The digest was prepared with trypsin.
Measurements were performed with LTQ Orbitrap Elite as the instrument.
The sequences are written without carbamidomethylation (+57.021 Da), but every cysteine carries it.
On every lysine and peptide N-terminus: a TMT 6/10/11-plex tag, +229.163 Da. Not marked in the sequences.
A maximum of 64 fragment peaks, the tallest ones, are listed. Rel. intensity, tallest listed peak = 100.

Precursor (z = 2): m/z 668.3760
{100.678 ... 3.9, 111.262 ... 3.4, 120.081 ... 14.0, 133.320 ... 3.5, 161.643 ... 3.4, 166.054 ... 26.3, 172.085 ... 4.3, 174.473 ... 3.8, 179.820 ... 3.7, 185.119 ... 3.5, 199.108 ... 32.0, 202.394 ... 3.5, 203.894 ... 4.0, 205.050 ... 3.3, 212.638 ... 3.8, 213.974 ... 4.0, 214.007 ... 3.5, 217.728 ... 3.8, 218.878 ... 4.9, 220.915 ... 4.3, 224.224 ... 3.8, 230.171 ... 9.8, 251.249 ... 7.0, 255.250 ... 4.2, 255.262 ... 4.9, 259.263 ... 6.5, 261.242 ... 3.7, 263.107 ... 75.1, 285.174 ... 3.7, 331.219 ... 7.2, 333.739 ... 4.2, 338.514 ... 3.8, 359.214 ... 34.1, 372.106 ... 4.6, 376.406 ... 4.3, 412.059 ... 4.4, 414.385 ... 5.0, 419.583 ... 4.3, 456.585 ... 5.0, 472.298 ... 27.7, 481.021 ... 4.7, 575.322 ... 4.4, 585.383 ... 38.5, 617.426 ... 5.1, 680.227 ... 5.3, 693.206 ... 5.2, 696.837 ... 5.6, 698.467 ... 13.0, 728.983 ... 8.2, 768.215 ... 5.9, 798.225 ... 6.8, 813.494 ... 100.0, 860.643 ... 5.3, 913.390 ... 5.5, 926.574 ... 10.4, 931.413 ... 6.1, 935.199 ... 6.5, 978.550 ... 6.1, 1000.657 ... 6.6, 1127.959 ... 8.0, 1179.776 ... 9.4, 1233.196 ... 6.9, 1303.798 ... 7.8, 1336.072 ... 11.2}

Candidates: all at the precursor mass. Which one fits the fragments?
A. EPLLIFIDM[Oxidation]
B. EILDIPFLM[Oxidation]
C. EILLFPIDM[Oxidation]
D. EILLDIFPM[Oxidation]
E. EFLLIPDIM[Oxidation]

(D)
Ion matches (b and y): 2 for A, 5 for B, 5 for C, 8 for D and 2 for E.

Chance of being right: 99%
Interpreted peaks:
120.081: imm F
166.054: y_1
199.108: y_2-CH4SO
230.171: tag ion
263.107: y_2
331.219: a_1
359.214: b_1
472.298: b_2
585.383: b_3
698.467: b_4
813.494: b_5
926.574: b_6